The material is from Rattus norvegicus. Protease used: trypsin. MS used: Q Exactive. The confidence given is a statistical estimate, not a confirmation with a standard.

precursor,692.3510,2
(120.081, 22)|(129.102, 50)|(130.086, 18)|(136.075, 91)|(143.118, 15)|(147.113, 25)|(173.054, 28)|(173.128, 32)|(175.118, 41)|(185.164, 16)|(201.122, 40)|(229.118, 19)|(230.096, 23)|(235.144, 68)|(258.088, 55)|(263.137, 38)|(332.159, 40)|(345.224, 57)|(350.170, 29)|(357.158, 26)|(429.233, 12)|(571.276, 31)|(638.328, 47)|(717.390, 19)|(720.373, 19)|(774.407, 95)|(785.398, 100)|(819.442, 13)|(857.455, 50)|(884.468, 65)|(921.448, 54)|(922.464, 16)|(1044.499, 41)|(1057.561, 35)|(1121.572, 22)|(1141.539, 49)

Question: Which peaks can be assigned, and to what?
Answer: 136.08: immonium Y, 175.12: y1, 235.14: a2, 263.14: b2, 332.16: b3-H2O, 345.22: y3, 350.17: b3, 717.39: y7, 774.41: y8, 921.45: y9, 1057.56: y11-CH4SO, 1121.57: y11

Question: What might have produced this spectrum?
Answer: VYSIM[Oxidation]GGSIDGLR
Match probability: 0.99

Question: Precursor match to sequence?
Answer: Error +0.8 ppm vs. calculated m/z 692.3505.

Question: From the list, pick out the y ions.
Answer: y1, y3, y7, y8, y9 and y11.

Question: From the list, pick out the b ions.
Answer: b2 and b3.